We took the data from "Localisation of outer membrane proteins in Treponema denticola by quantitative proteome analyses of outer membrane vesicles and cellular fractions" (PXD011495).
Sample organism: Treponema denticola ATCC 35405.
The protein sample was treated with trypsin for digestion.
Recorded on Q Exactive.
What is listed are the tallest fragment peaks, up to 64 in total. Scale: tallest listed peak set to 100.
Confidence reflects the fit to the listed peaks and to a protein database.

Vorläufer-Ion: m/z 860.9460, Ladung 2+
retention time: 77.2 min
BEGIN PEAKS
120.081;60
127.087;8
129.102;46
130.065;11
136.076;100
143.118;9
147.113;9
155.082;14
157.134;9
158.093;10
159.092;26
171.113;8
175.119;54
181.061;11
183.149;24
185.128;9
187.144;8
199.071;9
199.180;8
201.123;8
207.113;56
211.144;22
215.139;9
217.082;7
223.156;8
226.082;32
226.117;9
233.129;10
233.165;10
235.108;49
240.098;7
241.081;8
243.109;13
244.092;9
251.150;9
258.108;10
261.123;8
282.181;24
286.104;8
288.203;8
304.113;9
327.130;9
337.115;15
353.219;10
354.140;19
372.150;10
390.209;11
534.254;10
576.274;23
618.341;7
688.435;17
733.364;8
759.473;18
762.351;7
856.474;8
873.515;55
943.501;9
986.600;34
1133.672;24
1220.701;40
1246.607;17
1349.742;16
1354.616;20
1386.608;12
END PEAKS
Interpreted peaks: 175.119 = y1 +R, 288.203 = y2 +L, 688.435 = y6, 759.473 = y7 +A, 873.515 = y8 +N, 986.600 = y9 +I, 1133.672 = y10 +F, 1220.701 = y11 +S, 1349.742 = y12 +E, 244.092 = b2 +EN, 372.150 = b3 +Q, 158.093 = y1-NH3, 226.082 = b2-H2O, 354.140 = b3-H2O, 120.081 = F immonium
Likeliest peptide: ENQESFINASSLLLR (0.99)
Formula: C74H121N21O26
Monoisotopic mass: 1719.8792 Da
Mass error: -1.0 ppm
Matched intensity: 35%
Cleavages seen: 10 of 14
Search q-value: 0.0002
Taxon: Treponema denticola
Precursor neutral mass: 1719.877 Da